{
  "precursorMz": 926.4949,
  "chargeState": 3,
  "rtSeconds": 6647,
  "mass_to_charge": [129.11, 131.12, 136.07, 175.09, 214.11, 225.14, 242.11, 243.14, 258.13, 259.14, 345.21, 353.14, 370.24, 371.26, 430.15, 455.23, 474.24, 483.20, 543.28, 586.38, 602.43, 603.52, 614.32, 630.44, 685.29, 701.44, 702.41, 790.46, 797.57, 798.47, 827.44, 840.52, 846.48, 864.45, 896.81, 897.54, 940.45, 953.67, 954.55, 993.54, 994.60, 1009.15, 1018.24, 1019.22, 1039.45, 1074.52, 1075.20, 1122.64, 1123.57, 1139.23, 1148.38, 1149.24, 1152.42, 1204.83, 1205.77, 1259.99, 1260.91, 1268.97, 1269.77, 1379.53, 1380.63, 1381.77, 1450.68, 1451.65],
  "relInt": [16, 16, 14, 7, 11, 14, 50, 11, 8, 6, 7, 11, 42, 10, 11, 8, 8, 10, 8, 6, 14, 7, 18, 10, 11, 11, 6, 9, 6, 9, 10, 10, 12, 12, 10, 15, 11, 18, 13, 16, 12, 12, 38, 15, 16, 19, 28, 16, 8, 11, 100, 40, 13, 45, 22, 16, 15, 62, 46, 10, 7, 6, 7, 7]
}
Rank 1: LQQIFIELTLKAEQEEYVQEGIR
Match probability: 99%
Modified residues: none
Calculated mass: 2776.4647 Da
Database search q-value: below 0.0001
Observed mass: 2776.463 Da
Interpreted peaks:
1148.38	y19(2+)
1268.97	y21(2+)
242.11	b2
1204.83	y20(2+)
370.24	b3
1018.24	y17(2+)
1074.52	y18(2+)
953.67	y16(2+)
1122.64	y9
993.54	y8
1039.45	b17(2+)
602.43	y5
136.07	Y immonium
225.14	b2-NH3
864.45	y7
1009.15	y17-H2O(2+)
994.60	y8 M+1
214.11	a2
701.44	y6
353.14	b3-NH3
1139.23	y19-H2O(2+)
630.44	b5
1379.53	y11
371.26	b3 M+1
483.20	b4
896.81	y15(2+)
1123.57	y9 M+1
455.23	a4
474.24	y4
345.21	y3
175.09	y1
1451.65	y12 M+1
1450.68	y12
603.52	y5 M+1
1380.63	y11 M+1
702.41	y6 M+1
797.57	y20-H2O(3+)

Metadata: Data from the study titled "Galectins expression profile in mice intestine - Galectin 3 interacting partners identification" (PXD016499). The sample originates from Mus musculus. Conditions of this sample: strain: C57BL/6; material: jejunum enterocytes. The peptides come from proteins digested with trypsin. These are HCD spectra. The fragment scans are low resolution (about ±0.5 m/z).